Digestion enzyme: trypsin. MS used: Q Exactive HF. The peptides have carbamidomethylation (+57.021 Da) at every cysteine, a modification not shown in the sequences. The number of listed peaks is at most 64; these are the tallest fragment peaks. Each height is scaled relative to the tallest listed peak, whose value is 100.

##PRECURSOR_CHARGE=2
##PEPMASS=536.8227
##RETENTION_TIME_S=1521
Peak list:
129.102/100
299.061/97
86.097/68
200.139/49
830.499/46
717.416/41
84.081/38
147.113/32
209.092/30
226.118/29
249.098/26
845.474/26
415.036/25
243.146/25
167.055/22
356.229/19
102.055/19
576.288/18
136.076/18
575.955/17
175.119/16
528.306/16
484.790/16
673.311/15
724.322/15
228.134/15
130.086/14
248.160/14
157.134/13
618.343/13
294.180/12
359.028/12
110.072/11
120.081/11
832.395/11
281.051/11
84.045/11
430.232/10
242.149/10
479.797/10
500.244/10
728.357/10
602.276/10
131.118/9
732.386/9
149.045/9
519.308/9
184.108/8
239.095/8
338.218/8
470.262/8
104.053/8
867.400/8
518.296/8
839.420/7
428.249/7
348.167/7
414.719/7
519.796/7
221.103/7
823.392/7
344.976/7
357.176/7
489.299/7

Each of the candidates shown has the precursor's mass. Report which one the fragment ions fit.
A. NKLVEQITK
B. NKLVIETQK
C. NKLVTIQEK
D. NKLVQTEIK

A, which is NKLVEQITK.

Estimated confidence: 99%
Explained peaks:
84.05 → imm(E-18)
84.08 → imm(K-17)
86.10 → imm(L/I)
102.06 → imm(E)
129.10 → y1-18
130.09 → y1-17
147.11 → y1
226.12 → b2-17
243.15 → b2
248.16 → y2
338.22 → b3-18
356.23 → b3
357.18 → internal VEQ
470.26 → internal LVEQ
479.80 → y8^2
489.30 → y4
528.31 → prec-17^2
618.34 → y5
717.42 → y6
830.50 → y7
Probably mixed in: KEGIPAEGGVAGDGPEK, 3+, precursor 537.60. Ions: b4 428.25, y4 430.23, y6 602.28, y7 673.31, b9 839.42